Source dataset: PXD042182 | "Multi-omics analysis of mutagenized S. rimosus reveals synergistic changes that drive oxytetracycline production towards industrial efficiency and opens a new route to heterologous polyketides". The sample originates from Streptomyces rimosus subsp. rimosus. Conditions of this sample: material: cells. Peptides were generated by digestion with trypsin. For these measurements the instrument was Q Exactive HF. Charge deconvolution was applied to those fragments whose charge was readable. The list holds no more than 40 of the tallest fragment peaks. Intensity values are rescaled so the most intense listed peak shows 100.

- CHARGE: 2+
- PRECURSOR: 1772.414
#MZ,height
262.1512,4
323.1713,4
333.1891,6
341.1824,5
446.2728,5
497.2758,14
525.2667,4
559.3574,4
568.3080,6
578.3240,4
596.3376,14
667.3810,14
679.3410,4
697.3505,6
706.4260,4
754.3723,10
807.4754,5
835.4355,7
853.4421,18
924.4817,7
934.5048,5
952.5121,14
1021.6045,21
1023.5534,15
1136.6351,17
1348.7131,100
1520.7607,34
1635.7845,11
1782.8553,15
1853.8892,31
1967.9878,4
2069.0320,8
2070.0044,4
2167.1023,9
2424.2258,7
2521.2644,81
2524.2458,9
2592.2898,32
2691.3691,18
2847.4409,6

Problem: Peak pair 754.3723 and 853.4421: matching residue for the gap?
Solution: The interval measures 99.0698 and matches valine (V), residue mass 99.0684.

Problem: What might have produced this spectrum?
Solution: VGEAPAATGVVAPGTVVTIAFDGDPDDTLTFLLASR (prob. 99%)

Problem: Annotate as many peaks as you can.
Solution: 262.1512 = y2; 333.1891 = y3; 341.1824 = int. PAAT; 446.2728 = y4; 497.2758 = a6; 525.2667 = b6; 559.3574 = y5; 679.3410 = b8-H2O; 697.3505 = b8; 706.4260 = y6; 754.3723 = b9; 807.4754 = y7; 835.4355 = b10-H2O; 853.4421 = b10; 934.5048 = b11-H2O; 952.5121 = b11; 1021.6045 = y9; 1023.5534 = b12; 1136.6351 = y10; 1348.7131 = y12; 1520.7607 = y14; 1635.7845 = y15; 1782.8553 = y16; 1853.8892 = y17; 2167.1023 = y20; 2424.2258 = y23; 2521.2644 = y24; 2691.3691 = y26

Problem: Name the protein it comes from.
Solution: Transcription elongation factor GreA (greA, A0ABY3Z1D4), residues 79 to 114.

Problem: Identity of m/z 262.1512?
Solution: m/z 262.1512 represents y2, namely the last 2 residues (SR), charge 1+.